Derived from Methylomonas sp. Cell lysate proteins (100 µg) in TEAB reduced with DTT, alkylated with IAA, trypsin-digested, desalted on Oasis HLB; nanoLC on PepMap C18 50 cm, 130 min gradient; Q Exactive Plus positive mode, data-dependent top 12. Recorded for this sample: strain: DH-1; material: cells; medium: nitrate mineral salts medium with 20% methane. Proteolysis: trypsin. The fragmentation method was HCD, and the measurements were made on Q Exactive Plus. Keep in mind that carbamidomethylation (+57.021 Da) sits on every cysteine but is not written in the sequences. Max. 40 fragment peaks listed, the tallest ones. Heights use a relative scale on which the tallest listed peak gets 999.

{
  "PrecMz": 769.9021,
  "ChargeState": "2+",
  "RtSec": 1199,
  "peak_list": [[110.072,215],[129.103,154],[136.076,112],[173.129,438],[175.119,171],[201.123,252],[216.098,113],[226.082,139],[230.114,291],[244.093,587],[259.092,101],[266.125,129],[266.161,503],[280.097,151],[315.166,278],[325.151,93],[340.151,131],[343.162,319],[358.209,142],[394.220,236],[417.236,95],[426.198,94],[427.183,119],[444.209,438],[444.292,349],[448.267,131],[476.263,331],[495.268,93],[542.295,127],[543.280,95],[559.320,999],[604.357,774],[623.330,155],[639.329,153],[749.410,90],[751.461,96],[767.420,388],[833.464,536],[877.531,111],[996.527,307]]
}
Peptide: SLNEVYPIGAHKPN
ID confidence: confident
PTMs: none
Elemental formula: C69H107N19O21
Theoretical neutral mass: 1537.7889 Da
Mass error: +0.5 ppm
Intensity explained: 55%
Backbone bonds with an ion: 9 of 13
Measured neutral mass: 1537.790 Da
Order not fixed by the main ion series: S1-L2, P7-I8, G9-A10, P13-N14
Explained peaks: 110.072 [imm H], 136.076 [imm Y], 173.129 [a2], 201.123 [b2], 230.114 [y2], 266.125 [GAH internal], 315.166 [b3], 325.151 [NEV-H2O internal], 343.162 [NEV internal], 358.209 [y3], 394.220 [GAHK internal], 417.236 [y8++], 426.198 [b4-H2O], 427.183 [b4-NH3], 444.209 [b4], 476.263 [PIGAH internal], 495.268 [y4], 543.280 [b5], 604.357 [PIGAHK internal], 623.330 [y6], 833.464 [y8], 996.527 [y9]